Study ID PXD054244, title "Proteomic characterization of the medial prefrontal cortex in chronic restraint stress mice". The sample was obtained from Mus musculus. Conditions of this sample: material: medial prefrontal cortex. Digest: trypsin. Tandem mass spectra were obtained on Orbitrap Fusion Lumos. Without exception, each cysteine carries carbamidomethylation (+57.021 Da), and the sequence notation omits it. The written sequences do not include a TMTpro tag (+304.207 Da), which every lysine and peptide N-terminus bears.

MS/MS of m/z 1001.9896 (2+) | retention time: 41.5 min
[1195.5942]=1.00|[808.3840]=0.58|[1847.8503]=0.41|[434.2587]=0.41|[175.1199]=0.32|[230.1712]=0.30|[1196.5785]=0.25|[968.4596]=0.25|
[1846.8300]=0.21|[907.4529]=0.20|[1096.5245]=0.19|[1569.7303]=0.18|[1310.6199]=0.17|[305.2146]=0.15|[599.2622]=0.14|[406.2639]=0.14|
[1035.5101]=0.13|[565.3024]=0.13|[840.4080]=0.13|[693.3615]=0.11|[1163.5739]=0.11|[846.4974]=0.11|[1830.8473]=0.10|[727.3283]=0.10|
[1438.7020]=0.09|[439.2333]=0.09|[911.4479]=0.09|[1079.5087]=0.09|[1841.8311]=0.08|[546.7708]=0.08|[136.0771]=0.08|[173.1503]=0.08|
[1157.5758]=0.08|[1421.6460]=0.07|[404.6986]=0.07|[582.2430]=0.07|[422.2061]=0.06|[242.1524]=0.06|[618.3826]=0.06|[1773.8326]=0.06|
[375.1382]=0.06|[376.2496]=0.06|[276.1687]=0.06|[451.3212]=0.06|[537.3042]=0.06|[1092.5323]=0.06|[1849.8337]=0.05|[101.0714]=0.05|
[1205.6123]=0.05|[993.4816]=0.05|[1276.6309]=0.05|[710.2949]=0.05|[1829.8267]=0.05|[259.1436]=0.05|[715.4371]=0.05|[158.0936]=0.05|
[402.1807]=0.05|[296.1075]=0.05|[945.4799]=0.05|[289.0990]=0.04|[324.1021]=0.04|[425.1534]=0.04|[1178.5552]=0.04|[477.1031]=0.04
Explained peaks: {"175.12": "y1 +R", "276.17": "y2 +T", "439.23": "y3 +Y", "599.26": "y4 +C", "727.33": "y5 +Q", "840.41": "y6 +L", "911.45": "y7 +A", "968.46": "y8 +G", "1096.52": "y9 +Q", "1195.59": "y10 +V", "1310.62": "y11 +D", "1438.70": "y12 +Q", "1569.73": "y13 +M", "434.26": "b1 +E", "565.30": "b2 +M", "693.36": "b3 +Q", "808.38": "b4 +D", "907.45": "b5 +V", "1035.51": "b6 +Q", "1092.53": "b7 +G", "1163.57": "b8 +A", "158.09": "y1-NH3", "259.14": "y2-NH3", "422.21": "y3-NH3", "582.24": "y4-NH3", "710.29": "y5-NH3", "1079.51": "y9-NH3", "1178.56": "y10-NH3", "1421.65": "y12-NH3", "406.26": "a1", "537.30": "a2", "993.48": "prec-NH3++", "242.15": "internal LQ", "289.10": "internal QC", "296.11": "internal CY-CO", "324.10": "internal CY", "375.14": "internal MQD", "402.18": "internal LQC", "425.15": "internal CYT", "101.07": "Imm-Q", "136.08": "Imm-Y", "305.21": "whole tag"}
Leading candidate: EMQDVQGALQCYTR - near certain
Formula: C77[13C]7H136N22[15N]2O28S2
Error: +3.7 ppm
Bonds covered: 13 of 13
Protein match: UDP-N-acetylglucosamine--peptide N-acetylglucosaminyltransferase 110 kDa subunit (Ogt, Q8CGY8)
Protein positions: 407-420
Organism: Mus musculus
Measured neutral mass: 2001.965 Da
Order not fixed by the main ion series: none